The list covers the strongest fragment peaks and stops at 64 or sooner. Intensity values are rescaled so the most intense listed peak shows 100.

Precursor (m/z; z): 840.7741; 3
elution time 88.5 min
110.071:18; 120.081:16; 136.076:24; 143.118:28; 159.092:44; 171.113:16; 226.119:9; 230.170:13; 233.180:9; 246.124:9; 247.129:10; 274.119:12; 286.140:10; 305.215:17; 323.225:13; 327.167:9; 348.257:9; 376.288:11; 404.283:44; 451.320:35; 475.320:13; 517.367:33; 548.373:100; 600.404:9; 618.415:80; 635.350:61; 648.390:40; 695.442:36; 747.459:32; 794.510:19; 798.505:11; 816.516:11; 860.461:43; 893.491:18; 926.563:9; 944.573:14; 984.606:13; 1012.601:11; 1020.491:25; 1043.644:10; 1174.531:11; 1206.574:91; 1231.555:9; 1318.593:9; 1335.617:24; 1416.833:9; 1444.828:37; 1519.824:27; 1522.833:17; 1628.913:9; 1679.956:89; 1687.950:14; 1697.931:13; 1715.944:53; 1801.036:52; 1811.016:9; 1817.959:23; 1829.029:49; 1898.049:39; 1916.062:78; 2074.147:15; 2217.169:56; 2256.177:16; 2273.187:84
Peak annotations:
247.129,y2
404.283,b1
517.367,b2
618.415,b3
816.516,b5
944.573,b6
1043.644,b7
1444.828,b10
1628.913,b12
1715.944,b13
1829.029,b14
1916.062,b15
2217.169,b17
286.140,y3-H2O
600.404,b3-H2O
798.505,b5-H2O
926.563,b6-H2O
1697.931,b13-H2O
1811.016,b14-H2O
1898.049,b15-H2O
2256.177,b18-H2O
376.288,a1
1416.833,a10
1687.950,a13
1801.036,a14
327.167,int. PTQ
159.092,Imm-W
305.215,cleaved tag
Leading candidate: [TMTpro]-VLTPTQVMNRPSSISWDGLD
Match probability: 0.99
Modifications: a TMTpro tag on the N-terminus
Bond coverage: 13 of 19
Species: Rattus norvegicus
Precursor neutral mass: 2519.300 Da
Order not fixed by the main ion series: P4-T5, M8-R10, P11-S12, W16-D17, L19-D20

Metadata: The sample was sourced from Rattus norvegicus. Experimental condition: material: hippocampus; time: aged (70 weeks old at start); tmt mix: ethanol gavage and water gavage rats; fraction: 12. enzyme=trypsin. Tandem mass spectra were obtained on Q Exactive HF.